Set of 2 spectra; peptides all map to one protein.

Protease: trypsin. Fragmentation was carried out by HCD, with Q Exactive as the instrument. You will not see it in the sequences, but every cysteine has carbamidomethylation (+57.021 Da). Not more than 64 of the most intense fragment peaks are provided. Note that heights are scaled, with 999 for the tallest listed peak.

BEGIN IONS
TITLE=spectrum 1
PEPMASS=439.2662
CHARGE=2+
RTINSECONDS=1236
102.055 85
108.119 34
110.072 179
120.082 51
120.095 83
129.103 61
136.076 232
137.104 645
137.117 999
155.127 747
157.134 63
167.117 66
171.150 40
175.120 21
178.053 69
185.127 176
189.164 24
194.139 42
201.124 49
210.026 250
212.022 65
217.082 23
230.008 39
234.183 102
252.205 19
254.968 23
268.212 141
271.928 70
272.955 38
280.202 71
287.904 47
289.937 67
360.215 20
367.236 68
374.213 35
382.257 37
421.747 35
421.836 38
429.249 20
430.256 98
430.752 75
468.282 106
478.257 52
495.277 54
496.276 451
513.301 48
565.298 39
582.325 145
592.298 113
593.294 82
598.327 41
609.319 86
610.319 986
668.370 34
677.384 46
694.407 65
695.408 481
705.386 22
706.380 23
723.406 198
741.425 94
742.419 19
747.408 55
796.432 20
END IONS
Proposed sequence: R[+10.0083]TVENIK[+8.0142] [0.95]
Labelled peaks: imm E = 102.055; y1-18 = 137.117; y1 = 155.127; y2 = 268.212; b3 = 367.236; y3 = 382.257; prec-18^2 = 430.256; prec-17^2 = 430.752; a4 = 468.282; b4 = 496.276; a5 = 582.325; b5-17 = 593.294; b5 = 610.319; a6 = 695.408; b6-17 = 706.380; b6 = 723.406

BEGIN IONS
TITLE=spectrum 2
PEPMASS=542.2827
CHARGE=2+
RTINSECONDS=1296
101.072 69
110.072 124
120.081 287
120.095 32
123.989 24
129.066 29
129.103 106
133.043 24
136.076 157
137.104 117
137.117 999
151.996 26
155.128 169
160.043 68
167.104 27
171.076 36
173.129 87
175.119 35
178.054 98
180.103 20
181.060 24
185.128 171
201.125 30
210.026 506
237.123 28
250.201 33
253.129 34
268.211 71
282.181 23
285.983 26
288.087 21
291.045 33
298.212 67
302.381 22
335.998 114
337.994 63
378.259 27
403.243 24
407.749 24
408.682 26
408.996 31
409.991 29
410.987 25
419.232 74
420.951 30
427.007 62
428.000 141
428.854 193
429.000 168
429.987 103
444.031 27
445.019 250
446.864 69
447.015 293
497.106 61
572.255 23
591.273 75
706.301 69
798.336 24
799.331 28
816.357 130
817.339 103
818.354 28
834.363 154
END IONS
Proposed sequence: LK[+8.0142]QDGDSFR[+10.0083] [0.99]
Labelled peaks: imm Q = 101.072; imm F = 120.081; y1 = 185.128; b2 = 250.201; b3 = 378.259; y7-18^2 = 408.682; y3 = 419.232; y5 = 591.273; y6 = 706.301; y7-18 = 816.357; y7-17 = 817.339; y7 = 834.363

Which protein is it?
Cytoplasmic dynein 1 heavy chain 1 (DYNC1H1, Q14204, Homo sapiens).